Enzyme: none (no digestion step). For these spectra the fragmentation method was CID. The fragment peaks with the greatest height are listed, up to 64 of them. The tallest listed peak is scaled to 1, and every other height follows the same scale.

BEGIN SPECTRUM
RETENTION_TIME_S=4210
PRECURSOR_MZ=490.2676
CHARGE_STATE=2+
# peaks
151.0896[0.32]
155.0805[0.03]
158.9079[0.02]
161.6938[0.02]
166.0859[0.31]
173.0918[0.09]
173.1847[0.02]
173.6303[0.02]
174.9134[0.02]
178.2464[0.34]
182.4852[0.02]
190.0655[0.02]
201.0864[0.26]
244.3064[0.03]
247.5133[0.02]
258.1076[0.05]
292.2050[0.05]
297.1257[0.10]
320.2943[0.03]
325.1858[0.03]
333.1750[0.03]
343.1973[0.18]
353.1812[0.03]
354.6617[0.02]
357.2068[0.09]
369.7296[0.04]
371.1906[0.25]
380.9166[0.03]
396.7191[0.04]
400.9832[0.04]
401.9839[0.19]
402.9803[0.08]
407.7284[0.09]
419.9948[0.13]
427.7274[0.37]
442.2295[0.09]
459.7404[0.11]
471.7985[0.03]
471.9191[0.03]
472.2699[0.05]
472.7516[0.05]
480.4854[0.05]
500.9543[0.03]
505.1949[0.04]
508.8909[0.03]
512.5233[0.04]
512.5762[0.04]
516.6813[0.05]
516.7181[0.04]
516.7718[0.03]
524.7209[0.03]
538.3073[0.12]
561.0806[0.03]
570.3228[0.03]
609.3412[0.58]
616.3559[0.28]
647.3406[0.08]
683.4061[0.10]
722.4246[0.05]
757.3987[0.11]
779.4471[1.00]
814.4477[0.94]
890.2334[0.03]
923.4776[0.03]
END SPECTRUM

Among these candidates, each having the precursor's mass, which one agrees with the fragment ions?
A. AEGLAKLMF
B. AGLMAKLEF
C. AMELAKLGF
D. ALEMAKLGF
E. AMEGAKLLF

A: AEGLAKLMF. For the b and y ions, the match counts are 14 for A, 3 for B, 3 for C, 3 for D and 3 for E.

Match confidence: very high, 99%
Fragment assignments:
| m/z | ion |
|---|---|
| 779.4471 | y(7) |
| 814.4477 | b(8) |
| 609.3412 | y(5) |
| 166.0859 | y(1) |
| 201.0864 | b(2) |
| 371.1906 | b(4) |
| 343.1973 | a(4) |
| 538.3073 | y(4) |
| 297.1257 | y(2) |
| 683.4061 | b(7) |
| 407.7284 | b(8)(2+) |
| 173.0918 | a(2) |
| 442.2295 | b(5) |
| 258.1076 | b(3) |
| 722.4246 | y(6) |
| 570.3228 | b(6) |
| 353.1812 | b(4)-H2O |